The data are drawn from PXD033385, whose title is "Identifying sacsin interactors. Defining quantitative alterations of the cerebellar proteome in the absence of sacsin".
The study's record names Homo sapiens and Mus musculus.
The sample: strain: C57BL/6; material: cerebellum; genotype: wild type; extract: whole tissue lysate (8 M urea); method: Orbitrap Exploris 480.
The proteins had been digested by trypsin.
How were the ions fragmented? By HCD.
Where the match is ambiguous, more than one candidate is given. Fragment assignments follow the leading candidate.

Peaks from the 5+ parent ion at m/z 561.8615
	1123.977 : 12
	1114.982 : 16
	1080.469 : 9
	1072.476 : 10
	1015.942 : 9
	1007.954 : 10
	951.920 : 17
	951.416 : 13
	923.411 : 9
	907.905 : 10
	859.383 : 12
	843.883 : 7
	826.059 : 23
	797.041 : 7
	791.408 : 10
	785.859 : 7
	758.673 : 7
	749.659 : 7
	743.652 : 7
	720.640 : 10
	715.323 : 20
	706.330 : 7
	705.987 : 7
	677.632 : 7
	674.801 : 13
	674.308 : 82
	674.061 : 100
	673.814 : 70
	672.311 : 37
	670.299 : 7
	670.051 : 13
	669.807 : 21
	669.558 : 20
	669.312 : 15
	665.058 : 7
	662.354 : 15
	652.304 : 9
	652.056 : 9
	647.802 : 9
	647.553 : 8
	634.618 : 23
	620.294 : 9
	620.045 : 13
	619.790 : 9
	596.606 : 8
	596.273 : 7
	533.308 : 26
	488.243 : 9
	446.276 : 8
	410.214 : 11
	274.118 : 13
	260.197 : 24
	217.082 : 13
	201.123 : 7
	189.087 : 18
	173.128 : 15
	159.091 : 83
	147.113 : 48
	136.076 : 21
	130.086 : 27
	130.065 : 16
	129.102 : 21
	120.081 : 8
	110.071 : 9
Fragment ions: y1 +K at 147.113 | y2 +I at 260.197 | y3 +W at 446.276 | y4 +S at 533.308 | y5 +E at 662.354 | y12 2+ at 785.859 | y13 2+ +F at 859.383 | y14 2+ +Q at 923.411 | y18 3+ at 797.041 | y19 3+ +S at 826.059 | b2 +LS at 201.123 | b16 2+ at 1007.954 | b16 3+ at 672.311 | b17 2+ +E at 1072.476 | b17 3+ at 715.323 | y1-H2O at 129.102 | y1-NH3 at 130.086 | a2 at 173.128 | imm(H) at 110.071 | imm(F) at 120.081 | imm(W) at 159.091
Candidate peptides:
1. LSESHRLHQFFRDMDDEESWIK 0.90
Modified residues: none | Chemical formula: C123H181N35O39S | Theoretical neutral mass: 2804.2977 Da | Precursor mass error: -9.4 ppm | Intensity explained: 38% | Backbone bonds with an ion: 12 of 21 | Source protein: Spectrin alpha chain, non-erythrocytic 1 (Sptan1, P16546) | Residues: 1760-1781 | Organism: Mus musculus | Stretches of unproven order: L1-S2, H5-H8, F11-D16